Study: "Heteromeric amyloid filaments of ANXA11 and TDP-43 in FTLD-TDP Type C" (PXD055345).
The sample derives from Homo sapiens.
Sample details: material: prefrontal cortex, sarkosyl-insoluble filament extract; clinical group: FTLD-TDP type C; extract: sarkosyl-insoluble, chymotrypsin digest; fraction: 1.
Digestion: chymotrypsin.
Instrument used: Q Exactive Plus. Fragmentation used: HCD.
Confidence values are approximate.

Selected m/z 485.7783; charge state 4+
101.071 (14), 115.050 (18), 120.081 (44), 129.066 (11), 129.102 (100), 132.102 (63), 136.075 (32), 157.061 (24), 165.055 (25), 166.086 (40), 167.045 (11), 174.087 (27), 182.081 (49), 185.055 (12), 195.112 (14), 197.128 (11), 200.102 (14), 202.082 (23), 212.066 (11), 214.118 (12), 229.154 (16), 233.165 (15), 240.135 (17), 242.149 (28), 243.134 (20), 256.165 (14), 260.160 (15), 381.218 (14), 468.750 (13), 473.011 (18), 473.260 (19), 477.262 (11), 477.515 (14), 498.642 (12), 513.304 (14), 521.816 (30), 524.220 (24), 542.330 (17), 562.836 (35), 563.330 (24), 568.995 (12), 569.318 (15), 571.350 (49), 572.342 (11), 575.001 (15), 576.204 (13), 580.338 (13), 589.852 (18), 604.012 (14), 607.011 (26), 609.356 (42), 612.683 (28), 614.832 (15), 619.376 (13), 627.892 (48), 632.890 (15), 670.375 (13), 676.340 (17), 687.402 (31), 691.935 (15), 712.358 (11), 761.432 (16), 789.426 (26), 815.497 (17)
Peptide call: NSNNQKIVNLKEKVAQL, confident, 99%
PTMs: none
Theoretical neutral mass: 1939.0851 Da
Precursor error: -0.5 ppm
Intensity explained: 38%
Organism: Homo sapiens
Order taken from the database: N4-Q5, N9-L10, E12-A15
Fragment ions:
101.071: Imm-Q
132.102: y1+
174.087: a2+
185.055: b2-NH3+
202.082: b2+
242.149: y2-H2O+
243.134: y2-NH3+
260.160: y2+
513.304: y9-NH3++
521.816: y9++
542.330: y14+++
562.836: y10-NH3++
571.350: y10++
580.338: y15+++
609.356: y16+++
619.376: y11-NH3++
627.892: y11++
670.375: y6-NH3+
687.402: y6+
691.935: y12++
815.497: y7+